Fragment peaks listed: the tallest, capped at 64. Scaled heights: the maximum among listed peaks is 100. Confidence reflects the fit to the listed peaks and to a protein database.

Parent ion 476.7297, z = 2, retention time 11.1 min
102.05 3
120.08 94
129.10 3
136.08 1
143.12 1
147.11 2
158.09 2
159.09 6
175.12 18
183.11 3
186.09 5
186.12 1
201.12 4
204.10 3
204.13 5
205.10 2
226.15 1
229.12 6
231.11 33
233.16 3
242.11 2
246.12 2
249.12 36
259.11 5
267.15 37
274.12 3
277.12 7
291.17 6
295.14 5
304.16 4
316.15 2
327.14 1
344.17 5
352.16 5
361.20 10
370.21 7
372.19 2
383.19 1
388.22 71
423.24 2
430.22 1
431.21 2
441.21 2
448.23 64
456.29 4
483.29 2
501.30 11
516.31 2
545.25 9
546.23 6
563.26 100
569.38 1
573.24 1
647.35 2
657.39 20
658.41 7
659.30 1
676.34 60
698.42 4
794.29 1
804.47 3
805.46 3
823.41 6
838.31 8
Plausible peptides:
1. EFLDSWR (confidence 99%)
Calculated monoisotopic mass: 951.4450 Da | Precursor error: -0.2 ppm | Matched intensity: 62% | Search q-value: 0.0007
Labelled peaks: a1 at 102.05, F immonium at 120.08, y1-NH3 at 158.09, W immonium at 159.09, y1 at 175.12, int. LD-CO at 201.12, int. LD at 229.12, int. SW-CO at 246.12, a2 at 249.12, b2-H2O at 259.11, int. SW at 274.12, b2 at 277.12, int. LDS at 316.15, y2-NH3 at 344.17, y2 at 361.20, b3-H2O at 372.19, y3-H2O at 430.22, y3-NH3 at 431.21, y3 at 448.23, y4-H2O at 545.25, y4-NH3 at 546.23, y4 at 563.26, y5 at 676.34, y6 at 823.41

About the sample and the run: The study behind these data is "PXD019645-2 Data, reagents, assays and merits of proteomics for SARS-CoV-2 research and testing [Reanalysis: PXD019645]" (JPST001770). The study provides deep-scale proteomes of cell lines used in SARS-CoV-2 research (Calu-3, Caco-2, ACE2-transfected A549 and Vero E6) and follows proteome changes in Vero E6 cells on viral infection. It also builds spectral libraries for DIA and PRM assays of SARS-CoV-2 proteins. The protease here was trypsin. Analysis was carried out on Orbitrap Fusion Lumos.